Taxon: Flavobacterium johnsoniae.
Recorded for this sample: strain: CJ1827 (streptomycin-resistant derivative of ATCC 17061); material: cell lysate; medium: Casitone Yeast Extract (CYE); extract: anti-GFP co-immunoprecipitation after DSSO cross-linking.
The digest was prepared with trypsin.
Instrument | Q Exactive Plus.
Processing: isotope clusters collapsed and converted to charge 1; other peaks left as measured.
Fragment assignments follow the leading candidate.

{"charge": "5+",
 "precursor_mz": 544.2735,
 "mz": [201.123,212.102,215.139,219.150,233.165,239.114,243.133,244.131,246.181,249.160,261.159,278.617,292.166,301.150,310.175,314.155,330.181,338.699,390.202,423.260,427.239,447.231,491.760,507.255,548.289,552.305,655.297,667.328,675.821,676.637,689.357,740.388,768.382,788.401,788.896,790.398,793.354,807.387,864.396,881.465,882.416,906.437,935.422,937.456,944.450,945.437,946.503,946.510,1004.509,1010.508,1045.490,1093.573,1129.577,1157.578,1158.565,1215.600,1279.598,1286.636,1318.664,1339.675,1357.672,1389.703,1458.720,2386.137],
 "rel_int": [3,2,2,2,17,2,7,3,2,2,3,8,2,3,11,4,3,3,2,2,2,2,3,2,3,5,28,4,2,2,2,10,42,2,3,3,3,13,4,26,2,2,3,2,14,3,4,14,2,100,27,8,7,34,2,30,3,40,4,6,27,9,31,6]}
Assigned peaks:
246.181,y(2)
1004.509,y(8)
1318.664,y(11)
1389.703,y(12)
788.401,y(13)^2
2386.137,y(20)
261.159,b(2)
1045.490,b(18)-NH3^2
233.165,a(2)
788.896,y(13)^2+i
Best hit: FIAPNVHDFTWAADKEYTHDIVK (confidence 0.90)
Molecular formula: C127H181N31O36
Theoretical neutral mass: 2716.3286 Da
Error: +0.9 ppm
Intensity explained: 12%
Observed mass: 2716.331 Da
Cleavage: one end was not made by the enzyme
Residues whose order the peaks leave open: F1-I2, P4-T10, A13-K15, E16-I21, V22-K23